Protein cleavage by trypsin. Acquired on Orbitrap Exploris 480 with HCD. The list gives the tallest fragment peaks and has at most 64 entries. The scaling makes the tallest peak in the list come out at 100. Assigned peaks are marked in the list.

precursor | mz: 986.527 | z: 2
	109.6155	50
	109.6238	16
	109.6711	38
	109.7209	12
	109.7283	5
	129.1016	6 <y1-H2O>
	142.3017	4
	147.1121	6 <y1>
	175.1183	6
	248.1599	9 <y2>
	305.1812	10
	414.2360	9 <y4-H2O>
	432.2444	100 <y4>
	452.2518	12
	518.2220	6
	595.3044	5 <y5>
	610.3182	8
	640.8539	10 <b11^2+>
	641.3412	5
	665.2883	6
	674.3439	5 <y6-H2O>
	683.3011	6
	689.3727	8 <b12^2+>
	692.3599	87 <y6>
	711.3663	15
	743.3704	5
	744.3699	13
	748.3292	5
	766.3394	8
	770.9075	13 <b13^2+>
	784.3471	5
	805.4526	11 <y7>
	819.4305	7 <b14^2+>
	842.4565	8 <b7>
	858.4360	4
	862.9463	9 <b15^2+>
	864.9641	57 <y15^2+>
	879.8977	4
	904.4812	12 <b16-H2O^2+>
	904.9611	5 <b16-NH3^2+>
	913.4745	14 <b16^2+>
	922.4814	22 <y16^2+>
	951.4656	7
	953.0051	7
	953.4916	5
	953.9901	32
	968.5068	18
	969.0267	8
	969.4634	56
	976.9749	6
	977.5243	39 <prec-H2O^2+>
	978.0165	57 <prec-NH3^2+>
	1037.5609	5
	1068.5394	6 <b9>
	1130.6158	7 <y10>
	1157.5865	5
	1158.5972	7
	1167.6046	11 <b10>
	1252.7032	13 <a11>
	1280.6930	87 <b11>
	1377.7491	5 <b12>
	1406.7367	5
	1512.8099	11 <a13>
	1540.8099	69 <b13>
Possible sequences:
#1 KDNLNTRPEVIPYPSTK, probability 0.99
Calculated mass: 1971.0425 Da
Cleavages seen: 11 of 16
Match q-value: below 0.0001